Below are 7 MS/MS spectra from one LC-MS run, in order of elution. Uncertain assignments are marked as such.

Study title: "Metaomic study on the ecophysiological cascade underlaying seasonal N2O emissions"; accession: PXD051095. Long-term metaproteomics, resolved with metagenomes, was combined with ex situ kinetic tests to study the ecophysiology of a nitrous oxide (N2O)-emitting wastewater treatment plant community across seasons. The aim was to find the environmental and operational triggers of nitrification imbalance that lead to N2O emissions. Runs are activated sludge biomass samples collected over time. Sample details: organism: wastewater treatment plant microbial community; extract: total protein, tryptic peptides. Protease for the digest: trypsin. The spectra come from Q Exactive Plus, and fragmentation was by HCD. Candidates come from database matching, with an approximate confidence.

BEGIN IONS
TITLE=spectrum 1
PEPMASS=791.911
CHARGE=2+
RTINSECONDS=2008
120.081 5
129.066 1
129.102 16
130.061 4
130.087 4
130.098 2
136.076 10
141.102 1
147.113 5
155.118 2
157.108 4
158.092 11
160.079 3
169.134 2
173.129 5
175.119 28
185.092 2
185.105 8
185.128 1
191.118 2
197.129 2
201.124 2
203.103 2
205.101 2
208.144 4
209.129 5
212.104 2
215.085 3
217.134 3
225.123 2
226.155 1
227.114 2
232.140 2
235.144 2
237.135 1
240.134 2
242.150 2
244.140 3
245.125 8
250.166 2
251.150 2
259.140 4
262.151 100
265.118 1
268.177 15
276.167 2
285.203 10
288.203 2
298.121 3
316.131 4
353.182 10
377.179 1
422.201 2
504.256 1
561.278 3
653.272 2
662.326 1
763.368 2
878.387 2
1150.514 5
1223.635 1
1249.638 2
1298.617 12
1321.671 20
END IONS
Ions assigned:
120.081  imm. F
136.076  imm. Y
157.108  y1-H2O
158.092  y1-NH3
175.119  y1
244.140  y2-H2O
245.125  y2-NH3
262.151  y2
268.177  b2-NH3
285.203  b2
377.179  y3
653.272  internal-PFYNM
1298.617  y11
1321.671  b11
Likeliest peptide: KRPFYNMVVADSR
Confidence: 90%
Chemical formula: C70H111N21O19S; Protein: Small ribosomal subunit protein bS16 (rpsP, A0A080LT65); Precursor neutral mass: 1581.807 Da

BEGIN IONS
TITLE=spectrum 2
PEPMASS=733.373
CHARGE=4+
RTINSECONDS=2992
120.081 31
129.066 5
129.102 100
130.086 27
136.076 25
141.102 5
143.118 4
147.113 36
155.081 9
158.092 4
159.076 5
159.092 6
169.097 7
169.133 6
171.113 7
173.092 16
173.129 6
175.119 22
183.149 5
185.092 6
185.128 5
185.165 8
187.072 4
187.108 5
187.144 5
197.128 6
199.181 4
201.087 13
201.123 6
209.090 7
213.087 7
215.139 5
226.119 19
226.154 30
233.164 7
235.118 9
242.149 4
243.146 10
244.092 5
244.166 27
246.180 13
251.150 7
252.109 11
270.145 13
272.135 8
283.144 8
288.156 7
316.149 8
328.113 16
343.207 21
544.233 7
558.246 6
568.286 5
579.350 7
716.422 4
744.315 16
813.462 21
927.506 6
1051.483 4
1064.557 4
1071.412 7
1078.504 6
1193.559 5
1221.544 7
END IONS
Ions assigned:
120.081  imm. F
129.102  y1-H2O
130.086  y1-NH3
147.113  y1
173.092  a2
173.129  y3^2
201.087  b2
246.180  y2
328.113  internal-DPD
558.246  b5
568.286  internal-PHSFV
579.350  y5
744.315  b7
813.462  y7
927.506  y8
1064.557  y9
1071.412  b10
Likeliest peptide: AENKDADPDDPKSTLGVLHNPHSFVVK
Confidence: 90%
Chemical formula: C128H200N36O43; Protein: Rhamnogalacturonan lyase domain-containing protein (NIDE3308, D8PIA9); Precursor neutral mass: 2929.463 Da

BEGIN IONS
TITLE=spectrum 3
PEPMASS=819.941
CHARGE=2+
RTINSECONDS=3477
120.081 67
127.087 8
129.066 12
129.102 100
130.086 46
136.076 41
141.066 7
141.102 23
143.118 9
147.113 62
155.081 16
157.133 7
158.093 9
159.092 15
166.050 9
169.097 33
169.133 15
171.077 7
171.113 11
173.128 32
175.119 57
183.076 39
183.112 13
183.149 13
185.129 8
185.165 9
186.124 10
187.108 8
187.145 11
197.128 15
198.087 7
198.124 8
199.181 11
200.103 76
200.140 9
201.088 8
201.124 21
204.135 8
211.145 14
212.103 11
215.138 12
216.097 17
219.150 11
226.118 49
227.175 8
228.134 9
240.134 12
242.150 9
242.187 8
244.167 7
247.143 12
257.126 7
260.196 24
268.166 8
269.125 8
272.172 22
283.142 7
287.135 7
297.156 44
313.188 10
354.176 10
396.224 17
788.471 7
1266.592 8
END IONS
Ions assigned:
129.102  y1-H2O
130.086  y1-NH3
147.113  y1
183.076  b2-NH3
198.087  internal-SGA-H2O
200.103  b2
216.097  internal-SGA
242.187  y2-H2O
260.196  y2
287.135  internal-SGAA
313.188  b3
788.471  y8
1266.592  b14
Likeliest peptide: AQLSGAADHAAAMALLK
Confidence: 90%
Chemical formula: C70H119N21O22S; Protein: Small-conductance mechanosensitive channel (mscS, A0A080LYD7); Precursor neutral mass: 1637.867 Da

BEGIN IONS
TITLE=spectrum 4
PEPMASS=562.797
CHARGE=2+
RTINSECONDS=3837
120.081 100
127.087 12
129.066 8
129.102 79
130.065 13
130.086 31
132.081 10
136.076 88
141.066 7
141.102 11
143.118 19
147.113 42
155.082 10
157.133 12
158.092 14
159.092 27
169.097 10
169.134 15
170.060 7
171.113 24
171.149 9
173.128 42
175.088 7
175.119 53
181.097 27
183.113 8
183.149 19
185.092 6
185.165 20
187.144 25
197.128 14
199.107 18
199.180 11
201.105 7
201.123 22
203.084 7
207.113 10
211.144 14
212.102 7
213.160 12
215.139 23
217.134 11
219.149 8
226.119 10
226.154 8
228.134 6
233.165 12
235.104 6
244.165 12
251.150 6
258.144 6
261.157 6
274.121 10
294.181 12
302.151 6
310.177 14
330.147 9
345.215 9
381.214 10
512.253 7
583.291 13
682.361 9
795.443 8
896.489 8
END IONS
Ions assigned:
129.102  y1-H2O
130.086  y1-NH3
136.076  imm. Y
147.113  y1
201.105  a2
274.121  internal-AMA
302.151  a3
310.177  y2
330.147  b3
381.214  y3
512.253  y4
583.291  y5
682.361  y6
795.443  y7
896.489  y8
Likeliest peptide: MPTIVAMAYK
Confidence: 99%
Chemical formula: C51H85N11O13S2; Protein: Citrate synthase (ACCUM_3958, A0A5S4EN74); Precursor neutral mass: 1123.579 Da

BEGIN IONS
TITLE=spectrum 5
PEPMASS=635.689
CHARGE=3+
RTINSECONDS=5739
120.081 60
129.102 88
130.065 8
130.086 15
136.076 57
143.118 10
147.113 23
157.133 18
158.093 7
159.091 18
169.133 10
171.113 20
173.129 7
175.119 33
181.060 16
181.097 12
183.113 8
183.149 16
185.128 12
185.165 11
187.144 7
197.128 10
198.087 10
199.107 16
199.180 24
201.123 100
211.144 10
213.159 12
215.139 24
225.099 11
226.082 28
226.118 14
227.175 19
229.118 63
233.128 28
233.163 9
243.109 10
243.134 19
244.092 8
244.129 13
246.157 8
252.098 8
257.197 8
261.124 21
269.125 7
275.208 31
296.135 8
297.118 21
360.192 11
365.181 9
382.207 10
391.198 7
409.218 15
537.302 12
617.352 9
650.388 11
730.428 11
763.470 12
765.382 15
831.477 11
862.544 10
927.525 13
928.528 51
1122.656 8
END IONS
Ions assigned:
120.081  imm. F
129.102  y1-H2O
130.086  y1-NH3
136.076  imm. Y
147.113  y1
225.099  b2-H2O
226.082  b2-NH3
243.109  b2
257.197  y2-H2O
275.208  y2
296.135  b3-H2O
297.118  b3-NH3
360.192  internal-PYV
391.198  internal-FDK
409.218  b4-H2O
537.302  y4
650.388  y5
763.470  y6
765.382  b7-H2O
862.544  y7
1122.656  y9
Likeliest peptide: QNAILENPYVLIFDKK
Confidence: 99%
Chemical formula: C89H141N21O25; Protein: Chaperonin GroEL (groL, A0ABX1TY80); Precursor neutral mass: 1904.045 Da

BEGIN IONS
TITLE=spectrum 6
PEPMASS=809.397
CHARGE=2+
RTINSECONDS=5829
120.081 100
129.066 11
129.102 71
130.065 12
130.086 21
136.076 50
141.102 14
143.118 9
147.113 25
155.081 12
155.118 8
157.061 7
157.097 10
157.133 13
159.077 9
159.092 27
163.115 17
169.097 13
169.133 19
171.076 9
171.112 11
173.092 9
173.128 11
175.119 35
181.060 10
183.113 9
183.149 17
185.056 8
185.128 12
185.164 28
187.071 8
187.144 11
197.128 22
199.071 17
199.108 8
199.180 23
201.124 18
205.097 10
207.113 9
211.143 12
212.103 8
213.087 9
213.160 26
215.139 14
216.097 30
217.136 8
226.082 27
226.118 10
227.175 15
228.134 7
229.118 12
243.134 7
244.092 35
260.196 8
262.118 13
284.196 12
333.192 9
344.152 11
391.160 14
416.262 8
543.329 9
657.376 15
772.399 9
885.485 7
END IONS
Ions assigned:
120.081  imm. F
129.102  y1-H2O
130.086  y1-NH3
147.113  y1
159.092  imm. W
212.103  internal-GGP
216.097  a2
226.082  b2-H2O
244.092  b2
260.196  y2
262.118  internal-FGG
391.160  b3
543.329  y4
657.376  y6
772.399  y7
885.485  y8
Likeliest peptide: NEFGGVEIDGGPWLK
Confidence: 99%
Chemical formula: C74H108N18O23; Precursor neutral mass: 1616.779 Da

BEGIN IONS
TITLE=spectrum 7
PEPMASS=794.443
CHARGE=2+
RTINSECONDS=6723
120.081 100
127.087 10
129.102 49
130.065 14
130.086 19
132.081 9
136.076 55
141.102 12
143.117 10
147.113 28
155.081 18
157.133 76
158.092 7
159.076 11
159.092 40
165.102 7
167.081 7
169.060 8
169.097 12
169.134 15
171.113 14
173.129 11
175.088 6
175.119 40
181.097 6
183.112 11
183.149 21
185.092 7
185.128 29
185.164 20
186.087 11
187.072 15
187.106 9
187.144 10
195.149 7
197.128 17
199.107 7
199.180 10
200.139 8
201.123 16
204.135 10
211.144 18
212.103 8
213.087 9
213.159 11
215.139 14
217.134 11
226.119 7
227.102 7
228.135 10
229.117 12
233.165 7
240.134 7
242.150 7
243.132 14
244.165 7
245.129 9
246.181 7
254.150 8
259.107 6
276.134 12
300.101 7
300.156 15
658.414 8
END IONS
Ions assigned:
129.102  y1-H2O
130.086  y1-NH3
147.113  y1
157.133  a2
185.128  b2
246.181  y2
658.414  y6
Likeliest peptide: AIEGMSVLELADLVK
Confidence: 65%
Other contenders: anything else (prob. 35%)
Precursor neutral mass: 1586.871 Da